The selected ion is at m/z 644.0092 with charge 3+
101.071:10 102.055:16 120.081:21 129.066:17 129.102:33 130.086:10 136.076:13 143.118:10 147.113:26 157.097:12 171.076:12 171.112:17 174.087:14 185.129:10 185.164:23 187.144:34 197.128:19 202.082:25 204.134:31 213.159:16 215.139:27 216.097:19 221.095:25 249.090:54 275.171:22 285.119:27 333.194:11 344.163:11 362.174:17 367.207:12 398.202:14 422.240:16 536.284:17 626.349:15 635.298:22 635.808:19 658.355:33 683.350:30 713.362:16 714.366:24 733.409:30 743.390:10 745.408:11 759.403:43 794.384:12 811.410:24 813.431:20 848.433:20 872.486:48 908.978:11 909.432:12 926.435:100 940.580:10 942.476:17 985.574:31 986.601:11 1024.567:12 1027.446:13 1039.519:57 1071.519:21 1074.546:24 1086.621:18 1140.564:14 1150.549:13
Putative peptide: LAEVIQEEGIDPTSTSLK
Estimated confidence: 90%
Formula: C83H140N20O32
Theoretical neutral mass: 1928.9943 Da
Precursor mass error: +6.0 ppm
Intensity explained: 12%
Bonds covered: 4 of 17
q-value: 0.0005
Precursor neutral mass: 1929.006 Da
Annotation:
101.071 10 imm(Q)
102.055 16 imm(E)
120.081 21 ?
129.066 17 ?
129.102 33 y(1)-H2O
130.086 10 y(1)-NH3
136.076 13 ?
143.118 10 ?
147.113 26 y(1)
157.097 12 ?
171.076 12 ?
171.112 17 ?
174.087 14 ?
185.129 10 b(2)
185.164 23 ?
187.144 34 ?
197.128 19 ?
202.082 25 ?
204.134 31 ?
213.159 16 ?
215.139 27 ?
216.097 19 ?
221.095 25 ?
249.090 54 ?
275.171 22 ?
285.119 27 ?
333.194 11 ?
344.163 11 ?
362.174 17 ?
367.207 12 y(7)^2
398.202 14 ?
422.240 16 ?
536.284 17 ?
626.349 15 ?
635.298 22 ?
635.808 19 ?
658.355 33 ?
683.350 30 ?
713.362 16 ?
714.366 24 ?
733.409 30 y(7)
743.390 10 ?
745.408 11 ?
759.403 43 ?
794.384 12 ?
811.410 24 ?
813.431 20 ?
848.433 20 y(8)
872.486 48 ?
908.978 11 ?
909.432 12 ?
926.435 100 ?
940.580 10 ?
942.476 17 ?
985.574 31 ?
986.601 11 ?
1024.567 12 ?
1027.446 13 ?
1039.519 57 ?
1071.519 21 ?
1074.546 24 ?
1086.621 18 ?
1140.564 14 ?
1150.549 13 ?
Likely interfering peptide: M(ox)TIDQFNFAGK/2 at m/z 644.30, with y(2) 204.134, b(2) 249.090, y(3) 275.171, b(3) 362.174, y(4) 422.240, y(5) 536.284, y(6) 683.350, y(7) 811.410, y(8) 926.435, y(9) 1039.519, y(10) 1140.564

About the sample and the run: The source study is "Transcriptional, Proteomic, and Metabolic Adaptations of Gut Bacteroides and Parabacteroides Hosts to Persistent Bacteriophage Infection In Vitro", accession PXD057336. Enzyme: trypsin. The measurements used Orbitrap Exploris 480 as the mass spectrometer and HCD for fragmentation.